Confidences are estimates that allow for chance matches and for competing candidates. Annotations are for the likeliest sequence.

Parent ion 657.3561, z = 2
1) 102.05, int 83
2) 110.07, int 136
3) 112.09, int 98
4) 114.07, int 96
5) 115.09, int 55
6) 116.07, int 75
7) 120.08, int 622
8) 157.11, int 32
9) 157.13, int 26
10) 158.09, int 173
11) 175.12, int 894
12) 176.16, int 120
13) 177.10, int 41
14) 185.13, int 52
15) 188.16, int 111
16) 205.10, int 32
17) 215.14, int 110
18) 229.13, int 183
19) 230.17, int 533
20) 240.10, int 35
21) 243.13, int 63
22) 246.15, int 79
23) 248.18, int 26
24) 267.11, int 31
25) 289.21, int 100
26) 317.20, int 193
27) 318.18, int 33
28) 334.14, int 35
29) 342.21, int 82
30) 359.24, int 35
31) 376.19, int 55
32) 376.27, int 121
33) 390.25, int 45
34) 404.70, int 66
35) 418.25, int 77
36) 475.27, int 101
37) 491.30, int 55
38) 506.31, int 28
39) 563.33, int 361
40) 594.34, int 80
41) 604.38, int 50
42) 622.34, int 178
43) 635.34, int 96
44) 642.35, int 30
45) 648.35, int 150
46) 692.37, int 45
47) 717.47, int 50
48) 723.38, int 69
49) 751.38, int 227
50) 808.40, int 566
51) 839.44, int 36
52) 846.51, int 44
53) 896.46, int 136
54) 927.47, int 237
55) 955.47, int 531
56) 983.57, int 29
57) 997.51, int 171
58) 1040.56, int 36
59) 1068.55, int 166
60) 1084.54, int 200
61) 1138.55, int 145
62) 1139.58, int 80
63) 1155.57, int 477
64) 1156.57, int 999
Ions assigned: y1 = 175.12, y2 = 246.15, y3 = 359.24, y4 = 506.31, y5 = 563.33, y6 = 692.37, y7 = 839.44, y8 = 896.46, y9 = 997.51, b1 = 317.20, b2 = 418.25, b3 = 475.27, b4 = 622.34, b5 = 751.38, b6 = 808.40, b7 = 955.47, b8 = 1068.55, y1-18 = 157.11, y1-17 = 158.09, y2-17 = 229.13, y3-17 = 342.21, a1 = 289.21, a2 = 390.25, a4 = 594.34, a5 = 723.38, a7 = 927.47, a8 = 1040.56, p-18^2+ = 648.35, int(LA-28) = 157.13, int(GF-28) = 177.10, int(LA) = 185.13, int(GF) = 205.10, int(GFL) = 318.18, int(GFE) = 334.14, imm. E = 102.05, imm. R-17 = 112.09, imm. F = 120.08, whole tag = 230.17
Proposed sequence: [TMT6plex]-STGFEGFLAR, almost certain
Modifications: a TMT 6/10/11-plex tag on the N-terminus
Molecular formula: C57[13C]4H93N14[15N]O17
Matched intensity: 66%
Backbone bonds with an ion: 9 of 9
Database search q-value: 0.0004
Protein: 2-oxoglutarate dehydrogenase complex component E1 (NEMVEDRAFT_v1g189628, A7SGK7)
Location: 195-204
Organism: Nematostella vectensis
Neutral mass: 1312.698 Da

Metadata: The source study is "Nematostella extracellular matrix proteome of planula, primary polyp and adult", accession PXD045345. Organism of origin: Nematostella vectensis. Experimental condition: material: decellularized mesoglea (extracellular matrix). Proteins were proteolysed with trypsin. The experiment used Q Exactive as its mass spectrometer.